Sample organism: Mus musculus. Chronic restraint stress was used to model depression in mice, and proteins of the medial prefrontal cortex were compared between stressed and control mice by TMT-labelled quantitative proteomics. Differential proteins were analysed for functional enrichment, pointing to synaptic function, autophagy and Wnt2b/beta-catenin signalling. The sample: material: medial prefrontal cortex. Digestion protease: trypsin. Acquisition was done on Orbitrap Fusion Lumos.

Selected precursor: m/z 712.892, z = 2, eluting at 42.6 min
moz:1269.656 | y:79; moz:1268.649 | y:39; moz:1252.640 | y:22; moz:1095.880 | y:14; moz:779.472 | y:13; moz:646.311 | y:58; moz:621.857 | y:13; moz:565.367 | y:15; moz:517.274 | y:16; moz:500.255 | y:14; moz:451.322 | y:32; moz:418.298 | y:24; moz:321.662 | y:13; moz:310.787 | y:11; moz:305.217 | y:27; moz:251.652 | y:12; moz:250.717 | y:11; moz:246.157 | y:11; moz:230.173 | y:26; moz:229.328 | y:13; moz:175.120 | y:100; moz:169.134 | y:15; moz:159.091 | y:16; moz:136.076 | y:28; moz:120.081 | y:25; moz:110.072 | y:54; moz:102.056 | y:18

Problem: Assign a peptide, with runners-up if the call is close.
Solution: [TMTpro]-LFVDENLDR
Est. probability: 99%

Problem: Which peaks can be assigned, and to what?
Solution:
immonium E: 102.06
immonium F: 120.08
y1+: 175.12
whole tag: 305.22
b1+: 418.30
y4-NH3+: 500.26
y4+: 517.27
b2+: 565.37
y5+: 646.31
b4+: 779.47

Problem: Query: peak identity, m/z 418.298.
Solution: m/z 418.298 is due to b1+, that is, the first residue (L), charge 1+.

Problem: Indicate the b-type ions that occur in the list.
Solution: b1, b2 and b4.

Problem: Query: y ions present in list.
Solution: y1, y4 and y5.

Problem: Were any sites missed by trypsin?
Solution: No site was missed.